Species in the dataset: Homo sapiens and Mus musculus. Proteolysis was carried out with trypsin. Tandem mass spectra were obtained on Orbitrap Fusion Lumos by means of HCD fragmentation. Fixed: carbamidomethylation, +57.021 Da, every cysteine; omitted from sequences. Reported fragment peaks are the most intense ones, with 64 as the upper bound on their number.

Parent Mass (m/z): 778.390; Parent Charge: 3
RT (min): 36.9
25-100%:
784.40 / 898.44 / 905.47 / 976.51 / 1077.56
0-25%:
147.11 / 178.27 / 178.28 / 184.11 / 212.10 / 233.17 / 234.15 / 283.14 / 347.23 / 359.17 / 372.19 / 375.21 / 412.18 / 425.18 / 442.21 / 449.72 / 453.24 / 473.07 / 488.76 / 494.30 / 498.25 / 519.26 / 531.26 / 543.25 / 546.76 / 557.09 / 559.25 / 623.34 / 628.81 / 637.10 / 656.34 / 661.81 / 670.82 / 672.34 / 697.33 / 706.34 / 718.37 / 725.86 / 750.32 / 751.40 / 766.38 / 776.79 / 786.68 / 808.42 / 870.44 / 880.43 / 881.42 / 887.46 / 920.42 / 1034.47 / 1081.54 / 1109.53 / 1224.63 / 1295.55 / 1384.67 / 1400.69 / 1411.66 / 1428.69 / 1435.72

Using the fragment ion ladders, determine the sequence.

Precursor (3+) at m/z 778.390: neutral mass 2332.148 Da.

The y series is read from the C-terminus and starts from water plus a proton (19.018):
y1 147.11: +128.09 = K
y2 234.15: +87.04 = S
y3 347.23: +113.08 = L/I
y4 494.30: +147.07 = F
y5 623.34: +129.04 = E
y6 751.40: +128.06 = Q
y7 808.42: +57.02 = G
y8 905.47: +97.05 = P
y9 976.51: +71.04 = A
y10 1077.56: +101.05 = T
y11 1224.63: +147.07 = F
y13 1435.72: +211.09 = a gap consistent with N + P
Last y ion to MH+: 897.44 = a gap, not read here

b ions, from the N-terminus, starting at a proton (1.007):
b 543.25: +542.24 = a gap, not read here
b 656.34: +113.09 = L/I
b 784.40: +128.06 = Q
b 898.44: +114.04 = N
b 1109.53: +211.09 = a gap consistent with N + P
b 1428.69: +319.16 = a gap consistent with R + Y

That gives <gap 542.24>LQN<gap 211.09>FTAPGQEFLSK; these steps do not settle the rest. Any L could be I.

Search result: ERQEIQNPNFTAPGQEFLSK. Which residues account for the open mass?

542.24: ERQE, 542.245 by calculation
211.09: PN, 211.096 by calculation
The peptide's calculated mass is 2332.145 Da.

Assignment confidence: 99%
Labelled peaks:
147.11  y1
234.15  y2
347.23  y3
494.30  y4
623.34  y5
751.40  y6
808.42  y7
905.47  y8
453.24  y8++
976.51  y9
488.76  y9++
1077.56  y10
1224.63  y11
1435.72  y13
718.37  y13++
543.25  b4
656.34  b5
784.40  b6
898.44  b7
449.72  b7++
498.25  b8++
1109.53  b9
628.81  b10++
1428.69  b12
887.46  y8-H2O
766.38  b6-H2O
880.43  b7-H2O
881.42  b7-NH3
546.76  b9-NH3++
670.82  b11-NH3++
1411.66  b12-NH3
706.34  b12-NH3++
870.44  a7
1081.54  a9
1400.69  a12
184.11  internal NP-CO
212.10  internal NP
283.14  internal PGQ
359.17  internal PNF
412.18  internal PGQE
531.26  internal PNFTA
559.25  internal PGQEF
672.34  internal PGQEFL